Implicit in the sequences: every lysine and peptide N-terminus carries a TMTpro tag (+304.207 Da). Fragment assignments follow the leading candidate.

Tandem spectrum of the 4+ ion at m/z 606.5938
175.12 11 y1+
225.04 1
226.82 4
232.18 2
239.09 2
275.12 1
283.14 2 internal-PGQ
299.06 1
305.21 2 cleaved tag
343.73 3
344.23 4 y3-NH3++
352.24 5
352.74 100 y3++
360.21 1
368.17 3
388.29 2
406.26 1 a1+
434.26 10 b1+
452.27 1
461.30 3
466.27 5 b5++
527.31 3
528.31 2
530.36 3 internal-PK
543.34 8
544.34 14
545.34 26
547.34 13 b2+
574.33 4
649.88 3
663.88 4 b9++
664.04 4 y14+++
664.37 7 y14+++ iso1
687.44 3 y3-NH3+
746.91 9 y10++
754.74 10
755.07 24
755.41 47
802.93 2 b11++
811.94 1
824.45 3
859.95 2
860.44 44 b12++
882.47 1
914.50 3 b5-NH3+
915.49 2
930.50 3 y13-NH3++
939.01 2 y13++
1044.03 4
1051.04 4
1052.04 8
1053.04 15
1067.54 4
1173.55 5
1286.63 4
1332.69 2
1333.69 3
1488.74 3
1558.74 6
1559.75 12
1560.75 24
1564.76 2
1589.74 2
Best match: EIPMRPGQLFMDPKR (confident)
Molecular formula: C96[13C]14H181N25[15N]4O27S2; Calculated monoisotopic mass: 2422.3474 Da; Precursor mass error: -0.5 ppm; Intensity explained: 45%; Cleavages seen: 7 of 14; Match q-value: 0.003; Neutral mass: 2422.346 Da

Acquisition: Protease for the digest: trypsin. Mass spectrometer used: Orbitrap Fusion Lumos.